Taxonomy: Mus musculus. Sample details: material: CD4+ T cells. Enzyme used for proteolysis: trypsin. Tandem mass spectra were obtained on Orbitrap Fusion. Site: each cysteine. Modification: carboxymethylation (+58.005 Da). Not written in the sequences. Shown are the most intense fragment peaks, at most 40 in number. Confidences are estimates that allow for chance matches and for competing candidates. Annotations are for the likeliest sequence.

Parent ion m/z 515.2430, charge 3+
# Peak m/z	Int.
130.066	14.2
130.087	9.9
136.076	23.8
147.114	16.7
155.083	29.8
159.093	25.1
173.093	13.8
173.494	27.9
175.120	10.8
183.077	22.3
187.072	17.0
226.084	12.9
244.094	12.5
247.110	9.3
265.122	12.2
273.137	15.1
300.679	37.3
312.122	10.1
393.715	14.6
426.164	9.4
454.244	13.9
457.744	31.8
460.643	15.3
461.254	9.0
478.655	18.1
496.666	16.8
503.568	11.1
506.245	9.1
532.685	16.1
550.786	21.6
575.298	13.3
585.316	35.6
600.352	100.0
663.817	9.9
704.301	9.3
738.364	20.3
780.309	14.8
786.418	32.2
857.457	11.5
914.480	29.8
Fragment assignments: 130.087 is y1-NH3, 147.114 is y1, 159.093 is immonium W, 173.093 is a2, 183.077 is b2-H2O, 187.072 is int. GE, 226.084 is int. EN-H2O, 244.094 is int. EN, 300.679 is y5++, 312.122 is b3-H2O, 393.715 is y7++, 426.164 is b4-H2O, 454.244 is int. PNNK, 457.744 is y9++, 550.786 is y10++, 600.352 is y5, 663.817 is y12-NH3++, 786.418 is y7, 857.457 is y8, 914.480 is y9
Candidates, best first:
1. EAENWGAGEPNNKK: 90%
Modifications: none; Chemical formula: C65H98N20O24; Monoisotopic mass: 1542.7063 Da; Precursor error: +0.6 ppm; Intensity explained: 58%